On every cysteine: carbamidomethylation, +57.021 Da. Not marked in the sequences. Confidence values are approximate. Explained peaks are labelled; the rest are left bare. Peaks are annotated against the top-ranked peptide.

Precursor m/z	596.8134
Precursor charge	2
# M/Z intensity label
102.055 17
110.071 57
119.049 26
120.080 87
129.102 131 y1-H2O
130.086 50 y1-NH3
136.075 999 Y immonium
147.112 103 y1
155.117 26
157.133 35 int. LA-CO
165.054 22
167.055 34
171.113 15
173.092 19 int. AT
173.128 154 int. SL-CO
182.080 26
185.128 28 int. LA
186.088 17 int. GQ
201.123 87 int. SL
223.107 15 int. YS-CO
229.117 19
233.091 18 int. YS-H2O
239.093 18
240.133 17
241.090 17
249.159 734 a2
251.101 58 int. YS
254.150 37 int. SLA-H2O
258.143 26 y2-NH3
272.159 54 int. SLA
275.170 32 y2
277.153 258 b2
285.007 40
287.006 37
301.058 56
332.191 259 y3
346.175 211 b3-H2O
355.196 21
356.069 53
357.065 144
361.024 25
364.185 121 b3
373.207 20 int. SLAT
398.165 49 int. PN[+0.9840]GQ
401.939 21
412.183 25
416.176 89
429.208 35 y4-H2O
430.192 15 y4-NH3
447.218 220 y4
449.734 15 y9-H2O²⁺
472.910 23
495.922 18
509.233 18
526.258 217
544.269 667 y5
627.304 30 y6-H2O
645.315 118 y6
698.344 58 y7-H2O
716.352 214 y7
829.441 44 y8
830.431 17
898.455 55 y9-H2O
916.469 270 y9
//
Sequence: LYSLATPN[+0.9840]GQK
Probability: 99%
Modifications: deamidation on N8
Molecular formula: C53H85N13O18
Monoisotopic mass: 1191.6136 Da
Precursor mass error: -1.1 ppm
Matched intensity: 82%
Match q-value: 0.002
From protein: Glutathione S-transferase (DASC09_007790, A0AAV5QFL2)
Position in protein: 21-31

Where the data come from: Sample organism: Saccharomycopsis capsularis. The study asks whether the tRNA-Leu(CAG) gene retained in Saccharomycopsis yeasts is used in translation, which would give Leu at CUG codons instead of the usual Ser. This dataset holds proteomes of sporulating Saccharomycopsis capsularis strain CBS7262 cells, analysed as fractionated peptides or whole cell lysate, to check the amino acid decoded at CUG sites. Conditions of this sample: strain: CBS7262; material: cells; treatment: sporulation conditions; medium: YM agar; time: 24 days at 25°C. Enzyme: trypsin. Tandem mass spectra were obtained on Q Exactive. Processing: isotope clusters collapsed and converted to charge 1; other peaks left as measured.